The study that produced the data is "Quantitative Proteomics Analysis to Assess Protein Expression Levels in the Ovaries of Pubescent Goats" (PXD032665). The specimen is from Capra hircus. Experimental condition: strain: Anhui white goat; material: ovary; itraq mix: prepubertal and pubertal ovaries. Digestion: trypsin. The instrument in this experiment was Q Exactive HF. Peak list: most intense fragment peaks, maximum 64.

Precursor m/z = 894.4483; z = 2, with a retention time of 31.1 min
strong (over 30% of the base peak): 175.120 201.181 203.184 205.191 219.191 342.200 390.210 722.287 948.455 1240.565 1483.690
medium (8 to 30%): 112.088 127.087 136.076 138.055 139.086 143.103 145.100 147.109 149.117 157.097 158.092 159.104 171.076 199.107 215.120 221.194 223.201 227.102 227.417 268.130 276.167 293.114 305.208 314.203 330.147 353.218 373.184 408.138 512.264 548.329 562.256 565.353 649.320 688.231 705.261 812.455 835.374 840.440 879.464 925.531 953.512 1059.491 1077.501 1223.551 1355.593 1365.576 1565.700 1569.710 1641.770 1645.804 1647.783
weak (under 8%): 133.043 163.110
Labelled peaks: 175.120 is y1 +R | 276.167 is y2 +T | 390.210 is y3 +N | 562.256 is y5 +GD | 722.287 is y6 +C[Carbamidomethyl] | 835.374 is y7 +L | 948.455 is y8 +L | 1077.501 is y9 +E | 1240.565 is y10 +Y | 1355.593 is y11 +D | 548.329 is b2 +[iTRAQ8plex]-KD | 840.440 is b4 +YE | 953.512 is b5 +L | 158.092 is y1-NH3 | 373.184 is y3-NH3 | 705.261 is y6-NH3 | 1059.491 is y9-H2O | 1223.551 is y10-NH3 | 925.531 is a5 | 293.114 is internal-YE | 408.138 is internal-DYE | 112.088 is immonium R-NH3 | 133.043 is immonium C(cam) | 136.076 is immonium Y
Call: [iTRAQ8plex]-KDYELLC[Carbamidomethyl]GDNTR (0.95) / K[iTRAQ8plex]DYELLC[Carbamidomethyl]GDNTR (0.05)
Elemental formula: C68[13C]7H122N21[15N]O26S; Intensity explained: 44%; Measured neutral mass: 1786.882 Da; Residues the ladder does not order: G8-D9